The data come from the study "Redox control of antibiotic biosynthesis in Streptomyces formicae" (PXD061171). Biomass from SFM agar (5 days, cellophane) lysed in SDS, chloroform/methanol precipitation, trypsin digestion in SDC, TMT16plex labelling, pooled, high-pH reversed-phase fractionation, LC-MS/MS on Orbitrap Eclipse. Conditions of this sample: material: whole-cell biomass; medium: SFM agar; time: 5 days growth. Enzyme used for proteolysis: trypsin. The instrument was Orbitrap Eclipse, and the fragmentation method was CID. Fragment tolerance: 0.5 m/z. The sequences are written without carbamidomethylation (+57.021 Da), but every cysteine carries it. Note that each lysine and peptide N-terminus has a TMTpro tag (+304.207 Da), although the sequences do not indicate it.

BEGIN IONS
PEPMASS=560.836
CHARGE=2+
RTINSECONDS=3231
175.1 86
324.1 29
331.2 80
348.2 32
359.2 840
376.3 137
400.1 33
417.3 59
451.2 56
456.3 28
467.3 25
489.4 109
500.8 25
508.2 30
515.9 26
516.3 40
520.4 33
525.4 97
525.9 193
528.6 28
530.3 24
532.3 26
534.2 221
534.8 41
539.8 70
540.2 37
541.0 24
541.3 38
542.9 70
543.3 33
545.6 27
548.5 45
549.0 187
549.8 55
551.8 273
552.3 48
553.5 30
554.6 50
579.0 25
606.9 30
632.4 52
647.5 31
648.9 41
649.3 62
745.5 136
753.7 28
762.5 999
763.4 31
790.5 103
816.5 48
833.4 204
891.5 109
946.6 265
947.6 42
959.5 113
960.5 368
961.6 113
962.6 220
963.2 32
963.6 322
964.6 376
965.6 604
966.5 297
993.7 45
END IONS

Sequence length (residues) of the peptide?
Its length is 8 residues.

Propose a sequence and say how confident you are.
ALASDAIR
Confidence: 95%

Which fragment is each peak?
m/z 175.1: y1
m/z 348.2: a1
m/z 359.2: y3
m/z 376.3: b1
m/z 456.3: y4-H2O
m/z 489.4: b2
m/z 532.3: a3
m/z 551.8: p-H2O 2+
m/z 632.4: y6
m/z 647.5: b4
m/z 745.5: y7
m/z 762.5: b5
m/z 763.4: b5 13C
m/z 833.4: b6
m/z 946.6: b7
m/z 947.6: b7 13C